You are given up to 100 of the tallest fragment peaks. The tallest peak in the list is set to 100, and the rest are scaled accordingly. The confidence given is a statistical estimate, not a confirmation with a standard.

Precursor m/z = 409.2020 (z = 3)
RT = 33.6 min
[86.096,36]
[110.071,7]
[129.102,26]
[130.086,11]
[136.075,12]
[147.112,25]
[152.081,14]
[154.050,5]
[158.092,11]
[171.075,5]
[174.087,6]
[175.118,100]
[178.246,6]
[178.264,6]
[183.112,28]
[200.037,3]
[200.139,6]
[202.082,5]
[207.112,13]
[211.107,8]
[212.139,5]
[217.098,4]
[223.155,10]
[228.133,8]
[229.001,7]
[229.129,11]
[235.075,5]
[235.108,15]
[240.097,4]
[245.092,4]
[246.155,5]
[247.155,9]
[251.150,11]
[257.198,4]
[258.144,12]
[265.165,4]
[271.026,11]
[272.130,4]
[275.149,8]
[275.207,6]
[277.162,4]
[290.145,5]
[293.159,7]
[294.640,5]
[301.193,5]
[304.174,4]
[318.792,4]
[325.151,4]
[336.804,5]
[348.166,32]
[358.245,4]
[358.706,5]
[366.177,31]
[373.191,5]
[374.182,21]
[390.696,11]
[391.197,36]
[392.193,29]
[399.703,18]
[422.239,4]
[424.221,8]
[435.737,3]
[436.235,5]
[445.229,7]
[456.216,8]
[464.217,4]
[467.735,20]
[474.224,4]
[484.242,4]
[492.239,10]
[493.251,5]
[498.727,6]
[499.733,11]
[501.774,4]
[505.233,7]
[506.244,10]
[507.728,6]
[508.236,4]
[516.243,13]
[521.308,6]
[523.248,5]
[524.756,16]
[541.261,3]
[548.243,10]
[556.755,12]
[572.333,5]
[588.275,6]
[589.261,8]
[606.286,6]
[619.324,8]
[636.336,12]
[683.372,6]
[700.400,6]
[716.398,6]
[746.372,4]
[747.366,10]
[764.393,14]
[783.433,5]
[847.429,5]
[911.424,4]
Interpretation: INSM(+15.99)QDVM(+15.99)KK (99%)
Elemental formula: C49H88N14O18S2; Theoretical neutral mass: 1224.5842 Da; Precursor mass error: -0.1 ppm; Intensity explained: 28%; Order not fixed by the main ion series: none
Interpreted peaks: immonium L/I = 86.096, y1-H2O = 129.102, y1 = 147.112, y8-CH4SO 2+ = 467.735, y9-CH4SO 2+ = 524.756, y6 = 764.393, y5 = 636.336, y9 2+ = 556.755, y1-NH3 = 130.086, y8 2+ = 499.733, y9-NH3 2+ = 548.243, y6-NH3 = 747.366, y7-CH4SO 2+ = 424.221, y7 2+ = 456.216, b2 = 228.133, b2-NH3 = 211.107, y4 = 521.308, y6-CH4SO = 700.400, y2 = 275.207, a2 = 200.139, y5-CH4SO = 572.333, y7-CH4SO = 847.429, y2-H2O = 257.198, y3-CH4SO = 358.245, y7 = 911.424, y3 = 422.239

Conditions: Experimental condition: organism: Saccharomyces cerevisiae. The proteins were cleaved with trypsin. Fragmentation: HCD.